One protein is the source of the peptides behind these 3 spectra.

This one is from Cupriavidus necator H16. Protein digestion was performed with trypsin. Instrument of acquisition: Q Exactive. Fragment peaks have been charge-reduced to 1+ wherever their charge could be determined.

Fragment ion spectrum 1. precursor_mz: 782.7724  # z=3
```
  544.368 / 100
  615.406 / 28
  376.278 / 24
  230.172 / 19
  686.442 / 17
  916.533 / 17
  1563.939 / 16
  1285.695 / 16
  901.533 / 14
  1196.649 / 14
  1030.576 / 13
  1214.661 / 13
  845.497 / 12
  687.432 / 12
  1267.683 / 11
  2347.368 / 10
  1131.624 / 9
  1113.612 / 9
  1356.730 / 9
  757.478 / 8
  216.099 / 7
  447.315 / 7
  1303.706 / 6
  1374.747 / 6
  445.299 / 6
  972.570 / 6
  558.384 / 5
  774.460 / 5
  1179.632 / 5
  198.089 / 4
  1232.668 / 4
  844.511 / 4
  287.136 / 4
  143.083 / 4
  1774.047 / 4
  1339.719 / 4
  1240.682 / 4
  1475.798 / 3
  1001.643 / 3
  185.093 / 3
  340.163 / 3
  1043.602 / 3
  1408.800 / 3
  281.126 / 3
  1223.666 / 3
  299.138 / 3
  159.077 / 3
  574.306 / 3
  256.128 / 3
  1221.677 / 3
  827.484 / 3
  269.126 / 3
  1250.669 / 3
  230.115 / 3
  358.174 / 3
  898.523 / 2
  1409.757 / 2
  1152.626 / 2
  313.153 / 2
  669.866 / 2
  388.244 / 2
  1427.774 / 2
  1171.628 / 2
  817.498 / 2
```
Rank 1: SK(+229.16)IESAANTTAAAGSAAAPAK(+229.16) [99%]
Peak assignments: 143.083 internal-AA, 159.077 internal-SA, 198.089 internal-NT-18, 216.099 internal-NT, 230.115 internal-SAA, 230.172 cleaved tag, 269.126 internal-ANT-18, 287.136 internal-ANT, 358.174 internal-AANT, 376.278 y1, 445.299 b2, 447.315 y2, 544.368 y3, 558.384 b3, 615.406 y4, 686.442 y5, 687.432 b4, 757.478 y6, 774.460 b5, 817.498 a6, 827.484 b6-18, 844.511 y7, 845.497 b6, 898.523 b7-18, 901.533 y8, 916.533 b7, 972.570 y9, 1030.576 b8, 1043.602 y10, 1113.612 b9-18, 1131.624 b9, 1214.661 b10-18, 1232.668 b10, 1285.695 b11-18, 1303.706 b11, 1356.730 b12-18, 1374.747 b12, 1427.774 b13-18

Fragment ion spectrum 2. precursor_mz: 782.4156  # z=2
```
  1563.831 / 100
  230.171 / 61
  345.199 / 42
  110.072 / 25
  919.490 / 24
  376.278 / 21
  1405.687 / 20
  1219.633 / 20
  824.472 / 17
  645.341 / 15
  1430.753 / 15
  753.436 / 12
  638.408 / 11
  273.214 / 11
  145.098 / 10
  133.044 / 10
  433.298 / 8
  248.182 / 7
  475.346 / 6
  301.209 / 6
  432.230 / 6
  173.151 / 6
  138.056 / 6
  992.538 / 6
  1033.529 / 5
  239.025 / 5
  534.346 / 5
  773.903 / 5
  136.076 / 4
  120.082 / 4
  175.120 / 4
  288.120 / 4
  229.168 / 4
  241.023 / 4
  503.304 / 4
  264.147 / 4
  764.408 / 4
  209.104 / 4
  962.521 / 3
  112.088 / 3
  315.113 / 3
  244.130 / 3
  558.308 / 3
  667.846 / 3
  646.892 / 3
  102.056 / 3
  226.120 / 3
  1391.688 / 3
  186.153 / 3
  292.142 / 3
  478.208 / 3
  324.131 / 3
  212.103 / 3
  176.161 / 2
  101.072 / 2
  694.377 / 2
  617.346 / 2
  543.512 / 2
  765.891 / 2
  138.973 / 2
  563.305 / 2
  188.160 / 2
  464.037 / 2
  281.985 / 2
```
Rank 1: (+229.16)-DSVNPQC(+57.02)TGK(+229.16) [99%]
Peak assignments: 101.072 immonium Q, 133.044 immonium C(cam), 230.171 cleaved tag, 345.199 b1, 376.278 y1, 432.230 b2, 433.298 y2, 503.304 a3, 534.346 y3, 617.346 a4, 645.341 b4, 694.377 y4, 773.903 parent-17^2, 919.490 y6, 1033.529 y7, 1219.633 y9, 1563.831 parent

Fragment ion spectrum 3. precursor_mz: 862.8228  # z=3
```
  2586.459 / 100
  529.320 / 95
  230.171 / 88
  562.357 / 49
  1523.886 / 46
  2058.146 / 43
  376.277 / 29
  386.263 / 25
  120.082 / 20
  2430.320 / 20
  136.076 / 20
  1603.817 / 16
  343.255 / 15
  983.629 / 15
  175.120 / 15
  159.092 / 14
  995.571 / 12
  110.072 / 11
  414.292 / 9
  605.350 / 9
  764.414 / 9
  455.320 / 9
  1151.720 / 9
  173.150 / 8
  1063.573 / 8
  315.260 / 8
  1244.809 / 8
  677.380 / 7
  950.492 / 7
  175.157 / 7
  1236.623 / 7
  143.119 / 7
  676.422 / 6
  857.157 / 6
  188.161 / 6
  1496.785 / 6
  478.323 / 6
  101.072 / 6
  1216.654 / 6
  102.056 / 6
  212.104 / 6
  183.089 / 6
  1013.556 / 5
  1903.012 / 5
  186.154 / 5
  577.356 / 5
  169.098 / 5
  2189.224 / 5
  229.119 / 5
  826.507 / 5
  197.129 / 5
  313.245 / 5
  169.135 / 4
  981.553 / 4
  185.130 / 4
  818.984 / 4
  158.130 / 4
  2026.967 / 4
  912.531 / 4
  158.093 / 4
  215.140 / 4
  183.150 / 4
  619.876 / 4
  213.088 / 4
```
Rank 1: (+229.16)-LADPK(+229.16)PASLGDIWSDWK(+229.16) [99%]
Peak assignments: 159.092 immonium W, 169.098 internal-PA, 213.088 internal-DP, 229.119 internal-DI, 230.171 cleaved tag, 315.260 a1, 343.255 b1, 376.277 y1, 414.292 b2, 455.320 internal-PK(+229.16), 529.320 b3, 562.357 y2, 619.876 b8^2, 676.422 b9^2, 677.380 y3, 764.414 y4, 818.984 b12^2, 857.157 parent-17^3, 950.492 y5, 983.629 b5, 1063.573 y6, 1151.720 b7, 1523.886 b11, 1603.817 y12, 2058.146 y14, 2586.459 parent

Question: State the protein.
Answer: Hypothetical lipoprotein (H16_B2304, Q0JYT8).

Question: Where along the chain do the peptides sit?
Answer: LADPKPASLGDIWSDWK (47-63), DSVNPQCTGK (106-115), SKIESAANTTAAAGSAAAPAK (166-186).

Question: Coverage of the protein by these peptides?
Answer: Of the 206 residues in the protein, the peptides cover 48, or 23%.